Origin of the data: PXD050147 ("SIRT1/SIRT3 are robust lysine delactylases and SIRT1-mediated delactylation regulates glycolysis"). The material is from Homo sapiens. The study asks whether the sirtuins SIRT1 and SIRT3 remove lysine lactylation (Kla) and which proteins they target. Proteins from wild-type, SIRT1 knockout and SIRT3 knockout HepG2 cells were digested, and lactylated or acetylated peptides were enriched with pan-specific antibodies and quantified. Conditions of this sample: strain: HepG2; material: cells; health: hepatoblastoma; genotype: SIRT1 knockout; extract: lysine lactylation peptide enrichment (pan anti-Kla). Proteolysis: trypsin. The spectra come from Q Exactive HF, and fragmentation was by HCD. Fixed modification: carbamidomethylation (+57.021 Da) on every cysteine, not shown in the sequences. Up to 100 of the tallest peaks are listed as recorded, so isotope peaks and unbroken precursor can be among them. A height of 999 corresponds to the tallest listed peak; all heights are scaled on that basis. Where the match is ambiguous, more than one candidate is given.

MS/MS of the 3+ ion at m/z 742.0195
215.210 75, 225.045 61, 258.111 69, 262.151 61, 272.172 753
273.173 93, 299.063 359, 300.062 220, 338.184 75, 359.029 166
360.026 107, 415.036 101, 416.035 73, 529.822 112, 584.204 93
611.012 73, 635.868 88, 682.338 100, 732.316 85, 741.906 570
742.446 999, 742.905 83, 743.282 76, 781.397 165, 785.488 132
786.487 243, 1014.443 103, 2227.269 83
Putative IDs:
  K(lac)HCIAVIDSNPGQEESDPR (40%)
Precursor neutral mass: 2223.037 Da
Peak identities:
  272.172 y2
  273.173 y2+i
  338.184 b2
  682.338 b5
  732.316 y6
  781.397 b6
  1014.443 y9